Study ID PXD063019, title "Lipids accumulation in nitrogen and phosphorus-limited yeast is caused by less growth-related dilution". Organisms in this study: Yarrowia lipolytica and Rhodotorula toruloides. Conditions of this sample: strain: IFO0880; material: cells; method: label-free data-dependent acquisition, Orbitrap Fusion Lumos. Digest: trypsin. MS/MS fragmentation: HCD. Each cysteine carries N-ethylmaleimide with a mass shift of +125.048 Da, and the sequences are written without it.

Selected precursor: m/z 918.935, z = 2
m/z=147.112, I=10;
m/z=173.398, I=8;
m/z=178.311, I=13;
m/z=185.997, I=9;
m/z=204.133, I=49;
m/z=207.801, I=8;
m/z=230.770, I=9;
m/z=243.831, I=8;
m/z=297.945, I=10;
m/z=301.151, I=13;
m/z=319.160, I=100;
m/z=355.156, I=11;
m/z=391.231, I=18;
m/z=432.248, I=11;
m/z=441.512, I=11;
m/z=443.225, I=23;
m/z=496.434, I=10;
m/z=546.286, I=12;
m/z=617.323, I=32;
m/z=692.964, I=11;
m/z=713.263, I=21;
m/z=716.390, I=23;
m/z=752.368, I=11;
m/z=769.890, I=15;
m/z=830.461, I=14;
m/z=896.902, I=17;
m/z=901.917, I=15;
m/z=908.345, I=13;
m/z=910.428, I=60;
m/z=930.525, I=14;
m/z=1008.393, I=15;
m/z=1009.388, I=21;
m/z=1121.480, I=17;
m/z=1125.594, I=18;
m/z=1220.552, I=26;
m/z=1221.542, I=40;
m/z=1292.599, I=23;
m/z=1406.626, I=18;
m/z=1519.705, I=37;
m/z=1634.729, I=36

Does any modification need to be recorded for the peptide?
No, nothing to report.

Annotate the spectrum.
147.112 y_1 | 204.133 y_2 | 301.151 y_3-H2O | 319.160 y_3 | 432.248 y_4 | 546.286 y_5 | 617.323 y_6 | 713.263 b_7 | 716.390 y_7 | 910.428 parent-NH3++ | 930.525 y_9 | 1008.393 b_10 | 1121.480 b_11 | 1220.552 b_12

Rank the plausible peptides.
* CAGGNNAGHTIVANIDGK	0.99

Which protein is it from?
Adenylosuccinate synthetase (Rt10032_c03g1570, A0A511KAZ7, Rhodotorula toruloides), residues 52 to 69; it is shared, with other genes numbering 3.

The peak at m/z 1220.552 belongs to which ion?
The peak at m/z 1220.552 is the ion b_12, which here means the first 12 residues (CAGGNNAGHTIV), charge 1+.

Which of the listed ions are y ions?
y1, y2, y3, y4, y5, y6, y7 and y9.